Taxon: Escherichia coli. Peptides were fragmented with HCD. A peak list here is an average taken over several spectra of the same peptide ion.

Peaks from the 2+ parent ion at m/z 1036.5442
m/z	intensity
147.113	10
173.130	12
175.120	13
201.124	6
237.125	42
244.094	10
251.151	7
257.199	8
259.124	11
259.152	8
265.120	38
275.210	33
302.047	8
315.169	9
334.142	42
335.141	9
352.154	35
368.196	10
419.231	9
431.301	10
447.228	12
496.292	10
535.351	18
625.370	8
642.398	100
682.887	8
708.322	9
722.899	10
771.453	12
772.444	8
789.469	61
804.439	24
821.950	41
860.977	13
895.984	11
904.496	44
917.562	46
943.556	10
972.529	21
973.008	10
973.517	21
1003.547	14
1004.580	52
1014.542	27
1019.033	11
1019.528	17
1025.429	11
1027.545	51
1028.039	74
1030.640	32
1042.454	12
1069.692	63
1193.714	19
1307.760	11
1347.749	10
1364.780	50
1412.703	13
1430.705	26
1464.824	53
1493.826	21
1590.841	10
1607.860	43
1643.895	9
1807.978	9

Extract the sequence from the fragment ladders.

Charge 2+ and m/z 1036.5442 put the neutral mass of the precursor at 2071.074 Da.

Beginning at water plus a proton (19.018), read the y ions from the C-terminus:
y1 147.113: +128.095 = K
y2 275.210: +128.097 = K
y ion 431.301: +156.091 = a gap that may be R, or G + V (this step gives no order)
y ion 642.398: +211.097 = a gap that may be N + P (this step gives no order)
y ion 789.469: +147.071 = F
y ion 917.562: +128.093 = K
y ion 1030.640: +113.078 = L/I
y ion 1193.714: +163.074 = Y
y ion 1307.760: +114.046 = N
y ion 1364.780: +57.020 = G
y ion 1493.826: +129.046 = E
y ion 1607.860: +114.034 = N
y ion 1807.978: +200.118 = a gap that may be L/I + S, or T + V (this step gives no order)
From: last y ion; to: whole peptide (MH+); difference: 264.10 = a gap that may be T + Y (this step gives no order)

The b ions, taken from the N-terminus, build up from a proton (1.007):
b2 265.120: +264.113 = a gap that may be T + Y (this step gives no order)
b3 352.154: +87.034 = S
b ion 708.322: +356.168 = a gap of unknown composition
b ion 1042.454: +334.132 = a gap of unknown composition
b ion 1430.705: +388.251 = a gap of unknown composition

Across the two ladders, b 352.154 to the complement of y 1607.860: 113.07 = L/I

Putting the steps together: <gap 264.113>SLNEGNYLKF<gap 211.097><gap 156.091>KK. This is not a full sequence. I and L are not distinguished.

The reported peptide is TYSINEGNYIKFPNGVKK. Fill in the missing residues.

TY weighs 264.111, for the gap of 264.113.
PN weighs 211.096, for the gap of 211.097.
GV weighs 156.090, for the gap of 156.091.
Whole peptide: calculated 2071.074 Da, measured 2071.074.

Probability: 0.99
Explained peaks: y1 147.113 | int(SI-CO) 173.130 | int(SI) 201.124 | a2 237.125 | int(NE) 244.094 | y2-H2O 257.199 | b2 265.120 | y2 275.210 | int(SIN) 315.169 | b3-H2O 334.142 | int(GNY) 335.141 | b3 352.154 | int(PNGV) 368.196 | y4 431.301 | b4-H2O 447.228 | int(PNGVK) 496.292 | y6-NH3 625.370 | y6 642.398 | y12^2 682.887 | b6 708.322 | y7-NH3 772.444 | y7 789.469 | y14^2 804.439 | y15^2 860.977 | y16-NH3^2 895.984 | y16^2 904.496 | y8 917.562 | b9-NH3 1025.429 | prec-H2O^2 1027.545 | prec-NH3^2 1028.039 | y9 1030.640 | b9 1042.454 | y10 1193.714 | y11 1307.760 | y12-NH3 1347.749 | y12 1364.780 | b12-H2O 1412.703 | b12 1430.705 | y13 1493.826 | y14-NH3 1590.841 | y14 1607.860 | y16 1807.978